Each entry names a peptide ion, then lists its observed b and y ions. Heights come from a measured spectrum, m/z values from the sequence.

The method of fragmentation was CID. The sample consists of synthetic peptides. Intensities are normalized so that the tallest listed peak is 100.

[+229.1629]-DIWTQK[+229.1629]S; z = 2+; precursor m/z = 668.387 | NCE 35
'345.197': 58 b_1, '458.281': 36 b_2
'463.308': 18 y_2, '591.366': 20 y_3
'615.866': 100 b_6^2, '644.361': 25 b_3
'692.414': 35 y_4, '745.408': 12 b_4
'873.467': 12 b_5, '878.493': 55 y_5
'991.577': 30 y_6

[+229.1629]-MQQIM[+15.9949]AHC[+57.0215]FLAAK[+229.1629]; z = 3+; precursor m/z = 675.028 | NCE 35
'376.276': 44 y_1, '447.313': 62 y_2
'489.269': 12 b_2, '518.350': 100 y_3
'538.300': 25 y_7^2, '543.275': 38 b_7^2
'573.818': 12 y_8^2, '617.328': 12 b_3
'623.291': 75 b_8^2, '631.434': 81 y_4
'647.336': 44 y_9^2, '696.825': 56 b_9^2
'730.412': 19 b_4, '753.367': 75 b_10^2
'778.502': 75 y_5, '788.885': 62 b_11^2
'824.404': 31 b_12^2, '877.447': 19 b_5
'938.533': 56 y_6, '948.484': 25 b_6

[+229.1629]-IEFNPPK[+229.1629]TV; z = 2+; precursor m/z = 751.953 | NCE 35
'343.254': 10 b_1, '385.752': 1 y_5^2
'472.297': 34 b_2, '576.392': 4 y_3
'619.365': 21 b_3, '642.889': 24 b_7^2
'673.445': 24 y_4, '693.413': 31 b_8^2
'733.408': 76 b_4, '770.497': 100 y_5
'830.461': 8 b_5, '884.540': 23 y_6
'1031.609': 25 y_7, '1160.651': 23 y_8

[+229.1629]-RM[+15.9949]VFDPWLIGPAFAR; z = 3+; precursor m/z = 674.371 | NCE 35
'447.739': 100 b_5^2, '464.262': 1 y_4
'496.265': 1 b_6^2, '561.314': 8 y_5
'564.322': 2 y_10^2, '589.305': 8 b_7^2
'618.336': 17 y_6, '632.375': 2 b_3
'645.847': 17 b_8^2, '702.389': 10 b_9^2
'730.900': 4 b_10^2, '731.420': 16 y_7
'844.504': 5 y_8, '894.471': 3 b_5
'923.997': 2 b_14^2, '1127.636': 52 y_10